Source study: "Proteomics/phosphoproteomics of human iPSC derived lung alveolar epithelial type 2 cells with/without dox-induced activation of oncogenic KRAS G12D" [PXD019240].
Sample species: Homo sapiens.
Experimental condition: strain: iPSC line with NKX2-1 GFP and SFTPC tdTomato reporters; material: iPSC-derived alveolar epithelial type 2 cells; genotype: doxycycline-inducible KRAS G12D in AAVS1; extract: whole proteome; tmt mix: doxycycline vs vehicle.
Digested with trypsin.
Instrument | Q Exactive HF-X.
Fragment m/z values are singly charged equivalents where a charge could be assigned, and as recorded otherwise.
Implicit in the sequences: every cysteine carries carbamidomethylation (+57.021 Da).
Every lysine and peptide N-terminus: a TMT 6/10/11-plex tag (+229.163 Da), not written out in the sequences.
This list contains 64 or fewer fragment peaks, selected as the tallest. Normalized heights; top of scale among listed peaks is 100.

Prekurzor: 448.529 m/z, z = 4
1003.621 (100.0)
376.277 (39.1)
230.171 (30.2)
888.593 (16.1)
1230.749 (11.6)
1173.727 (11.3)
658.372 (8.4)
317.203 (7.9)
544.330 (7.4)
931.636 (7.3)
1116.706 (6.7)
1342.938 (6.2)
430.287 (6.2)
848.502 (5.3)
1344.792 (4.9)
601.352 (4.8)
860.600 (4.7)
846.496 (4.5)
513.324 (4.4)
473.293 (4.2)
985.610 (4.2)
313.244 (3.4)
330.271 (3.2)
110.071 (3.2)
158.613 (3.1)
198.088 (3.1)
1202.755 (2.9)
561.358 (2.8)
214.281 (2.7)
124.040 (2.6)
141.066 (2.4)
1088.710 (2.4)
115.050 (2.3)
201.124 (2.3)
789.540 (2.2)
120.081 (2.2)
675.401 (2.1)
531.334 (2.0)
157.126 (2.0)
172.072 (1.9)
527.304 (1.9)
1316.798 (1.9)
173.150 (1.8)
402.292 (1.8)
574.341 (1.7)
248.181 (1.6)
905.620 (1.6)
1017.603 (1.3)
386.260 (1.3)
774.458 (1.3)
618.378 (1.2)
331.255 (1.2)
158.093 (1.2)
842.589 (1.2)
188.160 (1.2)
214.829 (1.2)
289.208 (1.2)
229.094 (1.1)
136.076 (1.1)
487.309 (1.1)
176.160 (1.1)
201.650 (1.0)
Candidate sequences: {"SLTKDLGGNAK": "very strong, 99%"}
Formula: C70[13C]12H142N17[15N]3O23
Calculated mass: 1790.0870 Da
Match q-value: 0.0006
From protein: Isocitrate dehydrogenase [NAD] subunit alpha, mitochondrial (IDH3A, P50213)
Residues: 340-350
Protein's organism: Homo sapiens
Neutral mass: 1790.087 Da
Matched peaks:
1003.621 (100.0) [b5]
376.277 (39.1) [y1]
230.171 (30.2) [whole tag]
888.593 (16.1) [b4]
1230.749 (11.6) [b8]
1173.727 (11.3) [b7]
658.372 (8.4) [y5-NH3]
317.203 (7.9) [b1]
544.330 (7.4) [y3-NH3]
931.636 (7.3) [unknown]
1116.706 (6.7) [b6]
1342.938 (6.2) [unknown]
430.287 (6.2) [b2]
848.502 (5.3) [unknown]
1344.792 (4.9) [b9]
601.352 (4.8) [y4-NH3]
860.600 (4.7) [a4]
846.496 (4.5) [unknown]
513.324 (4.4) [b3-H2O]
473.293 (4.2) [int KD]
985.610 (4.2) [b5-H2O]
313.244 (3.4) [unknown]
330.271 (3.2) [unknown]
110.071 (3.2) [unknown]
158.613 (3.1) [unknown]
198.088 (3.1) [unknown]
1202.755 (2.9) [a8]
561.358 (2.8) [y3]
214.281 (2.7) [unknown]
124.040 (2.6) [unknown]
141.066 (2.4) [unknown]
1088.710 (2.4) [a6]
115.050 (2.3) [int GG]
201.124 (2.3) [unknown]
789.540 (2.2) [unknown]
120.081 (2.2) [unknown]
675.401 (2.1) [y5]
531.334 (2.0) [b3]
157.126 (2.0) [unknown]
172.072 (1.9) [int GN]
527.304 (1.9) [unknown]
1316.798 (1.9) [a9]
173.150 (1.8) [unknown]
402.292 (1.8) [a2]
574.341 (1.7) [int TKD]
248.181 (1.6) [unknown]
905.620 (1.6) [unknown]
1017.603 (1.3) [unknown]
386.260 (1.3) [unknown]
774.458 (1.3) [unknown]
618.378 (1.2) [y4]
331.255 (1.2) [unknown]
158.093 (1.2) [unknown]
842.589 (1.2) [unknown]
188.160 (1.2) [unknown]
214.829 (1.2) [unknown]
289.208 (1.2) [a1]
229.094 (1.1) [int GGN]
136.076 (1.1) [unknown]
487.309 (1.1) [unknown]
176.160 (1.1) [unknown]
201.650 (1.0) [unknown]